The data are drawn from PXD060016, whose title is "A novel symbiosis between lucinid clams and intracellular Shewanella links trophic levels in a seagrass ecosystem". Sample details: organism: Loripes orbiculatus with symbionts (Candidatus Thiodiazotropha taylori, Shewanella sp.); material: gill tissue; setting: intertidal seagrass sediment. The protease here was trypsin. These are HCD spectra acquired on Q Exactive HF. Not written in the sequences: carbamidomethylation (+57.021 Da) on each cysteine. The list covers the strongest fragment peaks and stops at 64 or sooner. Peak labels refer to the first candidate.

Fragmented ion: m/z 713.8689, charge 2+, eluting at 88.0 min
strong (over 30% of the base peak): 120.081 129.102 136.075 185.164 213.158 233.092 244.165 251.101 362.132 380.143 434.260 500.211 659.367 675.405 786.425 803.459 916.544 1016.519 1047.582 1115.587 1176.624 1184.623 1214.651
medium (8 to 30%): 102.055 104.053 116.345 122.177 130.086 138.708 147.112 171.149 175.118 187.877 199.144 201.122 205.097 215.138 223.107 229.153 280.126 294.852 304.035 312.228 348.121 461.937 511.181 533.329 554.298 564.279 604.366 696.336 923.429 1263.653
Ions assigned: {"102.06": "Imm-E", "104.05": "Imm-M", "129.10": "y1-H2O", "130.09": "y1-NH3", "136.08": "Imm-Y", "147.11": "y1", "201.12": "int SL", "223.11": "a2", "233.09": "b2-H2O", "251.10": "b2", "348.12": "int SEM", "362.13": "b3-H2O", "380.14": "b3", "434.26": "y4", "511.18": "b4", "533.33": "y5", "604.37": "y6", "675.41": "y7", "786.43": "y8-NH3", "803.46": "y8", "916.54": "y9", "1047.58": "y10", "1176.62": "y11", "1263.65": "y12"}
Best match: YSEMIQAAVSSLK
Confidence: high
Formula: C62H103N15O21S
Monoisotopic mass: 1425.7174 Da
Error: +4.1 ppm
Share of listed intensity explained: 56%
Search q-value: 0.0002
Residues the ladder does not order: S10-L12